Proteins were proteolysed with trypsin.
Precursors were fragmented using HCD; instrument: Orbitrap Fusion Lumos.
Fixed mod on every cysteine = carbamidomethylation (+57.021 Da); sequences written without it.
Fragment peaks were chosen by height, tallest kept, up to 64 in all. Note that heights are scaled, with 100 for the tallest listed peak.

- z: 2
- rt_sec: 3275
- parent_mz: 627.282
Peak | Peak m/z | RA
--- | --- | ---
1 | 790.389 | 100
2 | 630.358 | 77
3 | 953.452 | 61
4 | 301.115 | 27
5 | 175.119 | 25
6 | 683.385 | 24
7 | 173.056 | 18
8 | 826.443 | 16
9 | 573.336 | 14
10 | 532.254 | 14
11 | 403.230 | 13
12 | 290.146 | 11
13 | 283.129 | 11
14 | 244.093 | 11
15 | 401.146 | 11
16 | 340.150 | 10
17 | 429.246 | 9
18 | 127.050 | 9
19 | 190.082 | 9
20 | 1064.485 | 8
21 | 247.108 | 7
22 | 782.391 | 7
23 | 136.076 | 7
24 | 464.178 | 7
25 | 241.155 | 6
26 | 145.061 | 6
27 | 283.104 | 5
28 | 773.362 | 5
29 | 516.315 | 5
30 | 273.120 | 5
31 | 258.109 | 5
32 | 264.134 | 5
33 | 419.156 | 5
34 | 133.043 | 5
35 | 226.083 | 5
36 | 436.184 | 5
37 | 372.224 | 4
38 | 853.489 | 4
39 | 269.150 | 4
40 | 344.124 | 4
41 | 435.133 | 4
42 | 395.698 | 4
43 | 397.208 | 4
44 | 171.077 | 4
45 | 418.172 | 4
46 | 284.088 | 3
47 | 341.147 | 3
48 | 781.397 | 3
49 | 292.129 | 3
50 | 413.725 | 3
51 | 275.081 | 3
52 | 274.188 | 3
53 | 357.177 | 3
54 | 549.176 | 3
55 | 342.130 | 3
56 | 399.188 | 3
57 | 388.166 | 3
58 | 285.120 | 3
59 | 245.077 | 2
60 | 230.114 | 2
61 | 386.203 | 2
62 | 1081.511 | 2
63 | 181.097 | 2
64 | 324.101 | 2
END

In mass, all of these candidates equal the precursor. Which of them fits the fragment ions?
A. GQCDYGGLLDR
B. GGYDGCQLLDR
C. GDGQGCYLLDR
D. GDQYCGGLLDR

Option: D; peptide: GDQYCGGLLDR. Per candidate, the matched b and y ions number 7 for A, 4 for B, 6 for C and 13 for D.

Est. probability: 99%
Ion assignments:
- imm(C(cam)), 133.043
- imm(Y), 136.076
- a2, 145.061
- b2, 173.056
- y1, 175.119
- DQ internal, 244.093
- QY-CO internal, 264.134
- a3, 273.120
- CGG internal, 275.081
- b3-H2O, 283.104
- b3-NH3, 284.088
- y2, 290.146
- QY internal, 292.129
- b3, 301.115
- YC internal, 324.101
- y3-NH3, 386.203
- CGGL internal, 388.166
- y7^2, 395.698
- y3, 403.230
- a4, 436.184
- b4, 464.178
- y4, 516.315
- y9-H2O^2, 532.254
- y5, 573.336
- y6, 630.358
- y7-NH3, 773.362
- y7, 790.389
- y8, 953.452
- y9-NH3, 1064.485
- y9, 1081.511